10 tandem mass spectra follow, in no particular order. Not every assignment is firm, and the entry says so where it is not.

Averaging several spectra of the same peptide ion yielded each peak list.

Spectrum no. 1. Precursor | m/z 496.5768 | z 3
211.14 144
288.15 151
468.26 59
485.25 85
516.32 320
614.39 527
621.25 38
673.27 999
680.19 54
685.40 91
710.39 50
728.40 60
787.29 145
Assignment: EKADNDMAPLQQK (90%)
Taxon: Escherichia coli
Residues whose order the peaks leave open: K2-D6, M7-P9, L10-K13
Ions assigned: y4 516.32; b6 673.27; y12²⁺ 680.19; b7-NH3 787.29

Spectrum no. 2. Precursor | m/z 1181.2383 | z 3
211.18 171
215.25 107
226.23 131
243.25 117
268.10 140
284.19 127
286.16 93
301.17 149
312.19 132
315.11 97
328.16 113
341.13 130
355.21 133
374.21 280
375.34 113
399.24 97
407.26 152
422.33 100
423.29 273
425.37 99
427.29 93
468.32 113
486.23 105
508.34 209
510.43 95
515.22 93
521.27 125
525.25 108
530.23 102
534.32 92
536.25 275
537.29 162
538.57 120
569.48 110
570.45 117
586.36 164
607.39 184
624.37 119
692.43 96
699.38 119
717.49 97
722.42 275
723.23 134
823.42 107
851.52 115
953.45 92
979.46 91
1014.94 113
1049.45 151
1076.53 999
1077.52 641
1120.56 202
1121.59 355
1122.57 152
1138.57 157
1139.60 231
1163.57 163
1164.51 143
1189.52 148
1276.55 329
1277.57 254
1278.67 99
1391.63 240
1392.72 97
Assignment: Q(-17.03)PVDIATDLNAPVLGLYGSQDN(+0.98)SIPQESVETMR (80%) or Q(-17.03)PVDIATDLN(+0.98)APVLGLYGSQDNSIPQESVETMR (10%)
The peaks do not settle the modification site.
Ions assigned (top candidate): y3 407.26; b4 423.29; a5 508.34; y4 or b5 536.25; b6 607.39; y6 722.42; y6+i 723.23; b8 823.42; y7 851.52; y8 979.46; y9 1076.53; y9+i 1077.52; b11 1121.59; b11+i 1122.57; y10 1189.52; y11 1276.55; y11+i 1277.57; y12 1391.63; y12+i 1392.72

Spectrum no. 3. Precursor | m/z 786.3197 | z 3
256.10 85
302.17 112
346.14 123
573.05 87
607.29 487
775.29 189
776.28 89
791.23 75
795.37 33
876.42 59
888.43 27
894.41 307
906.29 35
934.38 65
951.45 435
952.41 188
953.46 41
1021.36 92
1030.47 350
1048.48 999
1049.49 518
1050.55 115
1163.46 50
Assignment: MVDQDWMDSSNPGTWTDESR (90%)
Taxon: Escherichia coli
Residues whose order the peaks leave open: M1-D3, Q4-W6, S9-N11, T14-W15, T16-R20
Ions assigned: b3 346.14; y10-H2O²⁺ 573.05; y5 607.29; b6 775.29; b7-H2O 888.43; y7 894.41; b7 906.29; y8-NH3 934.38; y8 951.45; y8+i 952.41; b8 1021.36; y9-H2O 1030.47; y9 1048.48; y9+i 1049.49

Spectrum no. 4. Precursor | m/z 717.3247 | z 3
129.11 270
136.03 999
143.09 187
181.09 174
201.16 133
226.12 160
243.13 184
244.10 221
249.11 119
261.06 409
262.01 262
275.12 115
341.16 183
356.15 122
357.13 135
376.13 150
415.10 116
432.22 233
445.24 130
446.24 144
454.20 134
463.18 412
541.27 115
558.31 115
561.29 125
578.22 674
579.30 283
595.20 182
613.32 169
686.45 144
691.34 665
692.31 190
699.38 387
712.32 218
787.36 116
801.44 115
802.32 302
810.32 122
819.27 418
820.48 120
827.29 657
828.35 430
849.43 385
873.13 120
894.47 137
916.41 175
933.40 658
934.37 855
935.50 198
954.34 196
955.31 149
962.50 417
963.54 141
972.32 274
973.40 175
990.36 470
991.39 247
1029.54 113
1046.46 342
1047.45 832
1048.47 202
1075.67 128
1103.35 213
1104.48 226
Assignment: NM(+15.99)STYVDYIIN(+0.98)QIDSDNK (99%)
Taxon: Escherichia coli
Residues whose order the peaks leave open: N1-Y5, N17-K18
Ions assigned: y1-H2O 129.11; imm Y 136.03; y2-H2O 243.13; y2-NH3 or b2-H2O 244.10; y2 261.06; y3 376.13; b4-H2O 432.22; y4 463.18; y5 578.22; y5+i 579.30; b5-H2O 595.20; b5 613.32; y6 691.34; y6+i 692.31; b6 712.32; b13²⁺ 787.36; y7-NH3 802.32; y7 819.27; b7 827.29; b7+i 828.35; y8-H2O 916.41; y8 934.37; y8+i 935.50; b8-H2O 972.32; b8-H2O+i 973.40; b8 990.36; b8+i 991.39; y9 1047.45; y9+i 1048.47; b9 1103.35

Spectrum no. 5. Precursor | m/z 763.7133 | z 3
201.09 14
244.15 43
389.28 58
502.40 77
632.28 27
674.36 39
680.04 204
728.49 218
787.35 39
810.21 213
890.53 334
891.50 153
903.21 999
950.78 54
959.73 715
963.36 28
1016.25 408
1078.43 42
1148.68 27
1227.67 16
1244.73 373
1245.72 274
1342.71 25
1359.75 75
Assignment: E(-18.01)M(+15.99)LLDAMENPEKYPQLTIR (99%)
Taxon: Escherichia coli
Residues whose order the peaks leave open: E1-M2, D5-A6, M7-E8, P10-K12, Y13-Q15, T17-R19
Ions assigned: y3 389.28; y4 502.40; y11²⁺ 680.04; y13²⁺ 810.21; y7 890.53; y7+i 891.50; y15²⁺ 903.21; y16²⁺ 959.73; y17²⁺ 1016.25; y10 1244.73; y10+i 1245.72

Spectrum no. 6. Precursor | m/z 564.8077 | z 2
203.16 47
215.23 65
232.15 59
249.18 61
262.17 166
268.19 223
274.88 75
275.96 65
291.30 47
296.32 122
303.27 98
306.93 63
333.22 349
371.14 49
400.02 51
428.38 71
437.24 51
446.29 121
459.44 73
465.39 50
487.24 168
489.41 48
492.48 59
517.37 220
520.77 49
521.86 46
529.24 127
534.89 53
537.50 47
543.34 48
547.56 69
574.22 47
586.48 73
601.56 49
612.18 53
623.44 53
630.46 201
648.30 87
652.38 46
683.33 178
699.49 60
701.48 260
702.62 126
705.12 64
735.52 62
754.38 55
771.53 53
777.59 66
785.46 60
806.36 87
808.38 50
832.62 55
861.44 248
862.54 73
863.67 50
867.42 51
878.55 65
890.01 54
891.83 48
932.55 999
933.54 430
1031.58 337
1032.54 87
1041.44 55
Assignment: PVAC(+57.02)ALAIADK (99%)
Taxon: Escherichia coli
Residues whose order the peaks leave open: D10-K11
Ions assigned: y2 262.17; b3 268.19; y3 333.22; y4 446.29; y5 517.37; y6 630.46; b7 683.33; y7 701.48; y7+i 702.62; y8 861.44; y8+i 862.54; b9 867.42; y9 932.55; y9+i 933.54; y10 1031.58; y10+i 1032.54

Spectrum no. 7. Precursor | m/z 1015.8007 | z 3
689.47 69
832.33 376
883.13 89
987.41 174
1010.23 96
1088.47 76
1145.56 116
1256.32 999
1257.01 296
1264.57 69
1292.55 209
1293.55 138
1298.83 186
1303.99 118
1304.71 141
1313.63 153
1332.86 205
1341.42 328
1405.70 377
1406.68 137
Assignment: LGWSQYHDTGFINNNGPTHENQLGAGAF (90%)
Taxon: Escherichia coli
Residues whose order the peaks leave open: L1-D8, G16-Q22, L23-G24, A25-F28
Ions assigned: b8 987.41; b9 1088.47; b10 1145.56; b22²⁺ 1256.32; a11 1264.57; b11 1292.55; b11+i 1293.55; y13 1298.83; b24²⁺ 1341.42; b12 1405.70; b12+i 1406.68

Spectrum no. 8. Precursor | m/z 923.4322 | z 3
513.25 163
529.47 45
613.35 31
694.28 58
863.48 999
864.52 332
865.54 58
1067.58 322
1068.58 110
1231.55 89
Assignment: FPAFTGELPN(+0.98)GDQYYGFPAENDAL(+6.02)K (35%) or FPAFTGELPNGDQYYGFPAEN(+0.98)DAL(+6.02)K (20%)
The peaks do not settle the modification site.
Ions assigned (top candidate): y8 or b8 863.48; y10 1067.58; y10+i 1068.58

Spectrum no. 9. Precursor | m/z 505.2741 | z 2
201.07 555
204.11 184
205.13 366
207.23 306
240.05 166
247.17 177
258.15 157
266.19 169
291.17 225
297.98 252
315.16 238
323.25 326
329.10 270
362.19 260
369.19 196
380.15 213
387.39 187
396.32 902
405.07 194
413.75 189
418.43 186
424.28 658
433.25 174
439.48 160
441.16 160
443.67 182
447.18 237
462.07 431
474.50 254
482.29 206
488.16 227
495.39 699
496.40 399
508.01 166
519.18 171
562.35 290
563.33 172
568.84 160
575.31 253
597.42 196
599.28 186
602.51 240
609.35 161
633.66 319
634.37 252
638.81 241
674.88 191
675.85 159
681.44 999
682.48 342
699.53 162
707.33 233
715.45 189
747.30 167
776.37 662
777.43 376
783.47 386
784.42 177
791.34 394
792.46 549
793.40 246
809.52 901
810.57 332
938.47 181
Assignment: AEQWATGL(+6.02)K (99%)
Taxon: Escherichia coli
Residues whose order the peaks leave open: L8-K9
Ions assigned: b2 201.07; y2 266.19; y3 323.25; b3 329.10; y4 424.28; y5 495.39; y6 681.44; y6+i 682.48; y7 809.52; y7+i 810.57; y8 938.47

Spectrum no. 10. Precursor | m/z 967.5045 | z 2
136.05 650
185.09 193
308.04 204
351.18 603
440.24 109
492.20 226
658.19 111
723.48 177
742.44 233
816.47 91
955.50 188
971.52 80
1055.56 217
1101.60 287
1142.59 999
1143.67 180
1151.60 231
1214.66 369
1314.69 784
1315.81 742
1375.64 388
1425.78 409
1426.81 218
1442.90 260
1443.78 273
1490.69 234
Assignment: ASGYLQTLDDFNHIVLK (60%)
Ions assigned: imm Y 136.05; a4 351.18; b5 492.20; y11²⁺ 658.19; y6 723.48; b8-H2O 816.47; y11 1314.69; y11+i 1315.81; y12-NH3 1425.78; y12-NH3+i 1426.81; y12 1442.90; y12+i 1443.78

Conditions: The sample derives from Escherichia coli. The spectra were recorded with HCD fragmentation. MS2 resolution: low (0.5 m/z tolerance).